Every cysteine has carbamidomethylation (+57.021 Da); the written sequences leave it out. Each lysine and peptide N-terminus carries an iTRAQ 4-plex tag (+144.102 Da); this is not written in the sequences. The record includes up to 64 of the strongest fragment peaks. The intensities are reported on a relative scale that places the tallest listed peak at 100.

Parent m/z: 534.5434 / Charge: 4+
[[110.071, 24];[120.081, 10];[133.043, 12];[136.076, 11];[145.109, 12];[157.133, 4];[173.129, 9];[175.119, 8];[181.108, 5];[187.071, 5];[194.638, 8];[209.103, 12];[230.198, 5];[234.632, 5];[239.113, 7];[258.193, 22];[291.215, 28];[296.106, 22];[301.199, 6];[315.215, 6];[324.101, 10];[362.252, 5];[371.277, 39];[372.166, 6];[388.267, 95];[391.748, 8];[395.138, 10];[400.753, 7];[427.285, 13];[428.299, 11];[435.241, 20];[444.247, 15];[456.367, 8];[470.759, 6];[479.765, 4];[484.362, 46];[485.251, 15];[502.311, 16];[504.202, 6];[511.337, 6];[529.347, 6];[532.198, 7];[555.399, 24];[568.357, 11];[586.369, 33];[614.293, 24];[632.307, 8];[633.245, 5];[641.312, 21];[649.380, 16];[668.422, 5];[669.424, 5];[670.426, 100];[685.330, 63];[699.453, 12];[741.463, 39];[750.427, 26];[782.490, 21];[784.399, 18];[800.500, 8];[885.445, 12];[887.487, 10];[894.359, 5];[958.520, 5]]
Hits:
* LILADALCYAHTFNPK, probability 99%
Elemental formula: C93[13C]6H155N23[15N]2O25S
Calculated mass: 2134.1489 Da
Intensity explained: 68%
From protein: Cytosol aminopeptidase (Lap3, Q9CPY7)
Position in protein: 369-384
Organism: Mus musculus
Neutral mass: 2134.144 Da
Order taken from the database: C8-Y9
Peaks accounted for: 110.071 imm(H); 120.081 imm(F); 133.043 imm(C(cam)); 136.076 imm(Y); 145.109 whole tag; 181.108 internal AH-CO; 187.071 internal AD; 194.638 y2++; 209.103 internal AH; 230.198 a1; 239.113 internal HT; 258.193 b1; 291.215 y1; 296.106 internal CY-CO; 324.101 internal CY; 371.277 b2; 372.166 internal YAH; 388.267 y2; 395.138 internal CYA; 435.241 y6-H2O++; 444.247 y6++; 456.367 a3; 470.759 y7-H2O++; 479.765 y7++; 484.362 b3; 502.311 y3; 532.198 internal CYAH; 555.399 b4; 632.307 y9-H2O++; 641.312 y9++; 649.380 y4; 670.426 b5; 741.463 b6; 750.427 y5; 887.487 y6; 958.520 y7

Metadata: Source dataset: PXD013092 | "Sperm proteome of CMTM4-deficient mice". The sample under study is from Mus musculus. Conditions of this sample: material: sperm; itraq mix: Cmtm4 knockout and wild type. For digestion, trypsin was used. Acquisition instrument: Q Exactive.